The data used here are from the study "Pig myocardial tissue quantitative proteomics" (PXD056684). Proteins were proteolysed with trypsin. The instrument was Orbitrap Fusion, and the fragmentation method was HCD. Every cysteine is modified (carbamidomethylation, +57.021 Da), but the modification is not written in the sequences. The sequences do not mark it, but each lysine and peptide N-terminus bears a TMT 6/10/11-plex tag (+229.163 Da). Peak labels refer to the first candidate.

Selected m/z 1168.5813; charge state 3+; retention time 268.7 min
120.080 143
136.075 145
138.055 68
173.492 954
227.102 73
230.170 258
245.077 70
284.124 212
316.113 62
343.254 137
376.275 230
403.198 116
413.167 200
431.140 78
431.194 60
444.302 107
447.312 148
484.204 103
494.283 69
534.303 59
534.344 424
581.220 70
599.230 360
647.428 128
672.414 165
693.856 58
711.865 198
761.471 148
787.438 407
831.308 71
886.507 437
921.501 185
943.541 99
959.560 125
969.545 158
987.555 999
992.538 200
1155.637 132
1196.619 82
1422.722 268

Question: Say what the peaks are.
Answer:
987.555,b7
886.507,b6
534.344,y3
787.438,b5
599.230,internal-PADEAD
1422.722,y11
230.170,cleaved tag
376.275,y1
284.124,internal-PAD
413.167,internal-PADE
992.538,y7
711.865,y11++
921.501,y6
672.414,b4
969.545,b7-H2O
761.471,y5
447.312,y2
136.075,Imm-Y
120.080,Imm-F
343.254,b1
1155.637,b9
647.428,y4
959.560,a7
444.302,b2
484.204,internal-PADEA
1196.619,y9
431.140,internal-DEAD
227.102,internal-PE
245.077,internal-DE
316.113,internal-ADE
431.194,internal-PEGF

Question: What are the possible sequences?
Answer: LTIDDVTPADEADYSFVPEGFACNLSAK [99%]

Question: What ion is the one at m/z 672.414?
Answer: The signal at m/z 672.414 is annotated b4: the first 4 residues (LTID), charge 1+.

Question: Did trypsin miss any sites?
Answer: Zero.